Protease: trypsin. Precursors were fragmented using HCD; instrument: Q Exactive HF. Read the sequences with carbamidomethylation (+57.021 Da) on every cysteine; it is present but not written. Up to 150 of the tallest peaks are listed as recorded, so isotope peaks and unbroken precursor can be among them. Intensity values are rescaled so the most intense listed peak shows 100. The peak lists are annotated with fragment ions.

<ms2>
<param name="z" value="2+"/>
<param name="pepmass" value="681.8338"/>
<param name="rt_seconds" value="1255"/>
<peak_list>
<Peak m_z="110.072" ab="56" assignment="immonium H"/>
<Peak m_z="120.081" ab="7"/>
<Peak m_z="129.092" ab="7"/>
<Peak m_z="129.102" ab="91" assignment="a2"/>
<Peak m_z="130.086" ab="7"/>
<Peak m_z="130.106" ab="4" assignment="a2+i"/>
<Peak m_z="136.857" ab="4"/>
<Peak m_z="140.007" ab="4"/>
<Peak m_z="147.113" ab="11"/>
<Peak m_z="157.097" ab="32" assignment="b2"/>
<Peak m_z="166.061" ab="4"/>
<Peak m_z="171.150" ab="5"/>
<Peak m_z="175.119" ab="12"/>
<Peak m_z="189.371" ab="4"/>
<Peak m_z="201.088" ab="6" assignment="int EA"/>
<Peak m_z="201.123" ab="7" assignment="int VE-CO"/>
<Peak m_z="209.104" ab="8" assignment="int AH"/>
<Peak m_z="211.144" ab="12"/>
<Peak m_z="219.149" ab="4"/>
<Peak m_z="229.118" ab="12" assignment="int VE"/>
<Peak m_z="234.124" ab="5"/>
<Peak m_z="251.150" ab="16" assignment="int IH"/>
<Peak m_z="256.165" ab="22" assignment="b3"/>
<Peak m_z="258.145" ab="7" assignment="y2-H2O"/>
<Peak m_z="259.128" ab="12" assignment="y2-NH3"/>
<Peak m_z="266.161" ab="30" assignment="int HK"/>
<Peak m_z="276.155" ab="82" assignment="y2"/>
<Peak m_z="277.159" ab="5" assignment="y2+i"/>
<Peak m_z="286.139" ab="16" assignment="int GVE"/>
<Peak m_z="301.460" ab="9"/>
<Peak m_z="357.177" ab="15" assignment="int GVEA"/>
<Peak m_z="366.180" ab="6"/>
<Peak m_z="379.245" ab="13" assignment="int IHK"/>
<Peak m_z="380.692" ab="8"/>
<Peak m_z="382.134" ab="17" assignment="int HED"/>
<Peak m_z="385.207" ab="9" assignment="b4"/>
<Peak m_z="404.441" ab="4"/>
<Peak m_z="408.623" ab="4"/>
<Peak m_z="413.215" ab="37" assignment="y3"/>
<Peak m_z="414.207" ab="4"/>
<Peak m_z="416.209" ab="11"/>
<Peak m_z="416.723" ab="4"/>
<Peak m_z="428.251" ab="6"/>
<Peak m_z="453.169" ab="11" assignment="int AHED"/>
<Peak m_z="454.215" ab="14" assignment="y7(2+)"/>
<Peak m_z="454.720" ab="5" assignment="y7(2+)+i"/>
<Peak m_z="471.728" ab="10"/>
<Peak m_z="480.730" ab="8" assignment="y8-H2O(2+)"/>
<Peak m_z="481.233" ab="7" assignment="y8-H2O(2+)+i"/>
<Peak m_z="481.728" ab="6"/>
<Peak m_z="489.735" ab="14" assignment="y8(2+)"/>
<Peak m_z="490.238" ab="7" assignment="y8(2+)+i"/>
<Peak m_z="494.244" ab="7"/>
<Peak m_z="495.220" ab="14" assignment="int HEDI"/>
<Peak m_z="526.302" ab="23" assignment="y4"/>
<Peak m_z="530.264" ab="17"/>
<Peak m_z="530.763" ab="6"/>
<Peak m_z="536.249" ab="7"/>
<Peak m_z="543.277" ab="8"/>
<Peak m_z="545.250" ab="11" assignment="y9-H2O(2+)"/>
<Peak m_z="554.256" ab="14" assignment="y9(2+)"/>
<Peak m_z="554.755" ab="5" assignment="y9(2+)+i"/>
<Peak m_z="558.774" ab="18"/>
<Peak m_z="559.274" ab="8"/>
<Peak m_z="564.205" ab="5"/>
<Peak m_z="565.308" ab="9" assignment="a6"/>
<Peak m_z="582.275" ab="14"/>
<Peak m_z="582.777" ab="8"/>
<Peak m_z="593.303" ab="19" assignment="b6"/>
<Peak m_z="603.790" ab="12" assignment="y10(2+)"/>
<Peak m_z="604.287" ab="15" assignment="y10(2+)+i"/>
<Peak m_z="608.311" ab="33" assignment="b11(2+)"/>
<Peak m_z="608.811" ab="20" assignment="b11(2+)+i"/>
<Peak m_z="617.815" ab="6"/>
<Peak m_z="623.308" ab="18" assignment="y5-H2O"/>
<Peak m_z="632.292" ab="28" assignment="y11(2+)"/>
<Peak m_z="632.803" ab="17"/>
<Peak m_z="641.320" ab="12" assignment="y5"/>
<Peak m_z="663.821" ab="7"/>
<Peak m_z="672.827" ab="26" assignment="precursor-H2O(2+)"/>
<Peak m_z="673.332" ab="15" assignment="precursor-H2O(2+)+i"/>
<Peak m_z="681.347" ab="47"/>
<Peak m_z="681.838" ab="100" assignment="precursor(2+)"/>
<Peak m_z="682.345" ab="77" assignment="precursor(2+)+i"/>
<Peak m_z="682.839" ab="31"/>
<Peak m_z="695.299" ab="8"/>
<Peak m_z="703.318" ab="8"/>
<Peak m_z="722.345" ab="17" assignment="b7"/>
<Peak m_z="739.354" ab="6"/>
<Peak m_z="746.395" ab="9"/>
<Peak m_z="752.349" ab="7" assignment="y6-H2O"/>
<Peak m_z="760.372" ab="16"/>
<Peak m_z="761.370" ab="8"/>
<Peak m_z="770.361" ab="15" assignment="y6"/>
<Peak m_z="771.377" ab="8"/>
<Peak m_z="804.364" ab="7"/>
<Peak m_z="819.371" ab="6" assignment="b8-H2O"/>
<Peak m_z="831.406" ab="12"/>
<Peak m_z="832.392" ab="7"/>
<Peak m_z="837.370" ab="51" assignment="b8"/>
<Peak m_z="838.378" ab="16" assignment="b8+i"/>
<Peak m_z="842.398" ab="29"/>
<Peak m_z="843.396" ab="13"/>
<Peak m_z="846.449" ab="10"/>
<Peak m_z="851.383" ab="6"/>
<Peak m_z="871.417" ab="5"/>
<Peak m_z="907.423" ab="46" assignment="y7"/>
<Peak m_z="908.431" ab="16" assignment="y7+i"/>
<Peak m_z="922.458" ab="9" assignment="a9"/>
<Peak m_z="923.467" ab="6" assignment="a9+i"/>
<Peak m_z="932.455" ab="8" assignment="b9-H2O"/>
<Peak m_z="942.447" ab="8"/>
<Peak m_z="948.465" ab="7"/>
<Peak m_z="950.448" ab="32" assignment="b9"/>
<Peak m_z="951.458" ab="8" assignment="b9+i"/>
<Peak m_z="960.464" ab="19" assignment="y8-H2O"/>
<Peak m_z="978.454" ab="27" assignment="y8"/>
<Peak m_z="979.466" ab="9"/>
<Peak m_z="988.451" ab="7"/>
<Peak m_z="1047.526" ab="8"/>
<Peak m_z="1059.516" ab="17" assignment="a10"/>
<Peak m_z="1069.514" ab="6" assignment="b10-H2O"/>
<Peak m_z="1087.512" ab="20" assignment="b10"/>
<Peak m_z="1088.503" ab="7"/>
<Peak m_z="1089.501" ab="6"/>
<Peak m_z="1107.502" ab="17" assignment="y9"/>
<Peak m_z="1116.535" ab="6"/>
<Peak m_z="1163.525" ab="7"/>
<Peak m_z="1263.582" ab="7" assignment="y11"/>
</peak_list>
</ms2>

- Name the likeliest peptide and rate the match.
  VGVEAHEDIHKE [firm]

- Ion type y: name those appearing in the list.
  y2, y3, y4, y5, y6, y7, y8, y9, y10 and y11.

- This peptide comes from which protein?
  Protein S100 (S100A8, C3S7K5), residues 78 to 89.

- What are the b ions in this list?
  b2, b3, b4, b6, b7, b8, b9, b10 and b11.

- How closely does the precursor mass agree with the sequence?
  Error in ppm: -3.3 (calculated m/z 681.8360).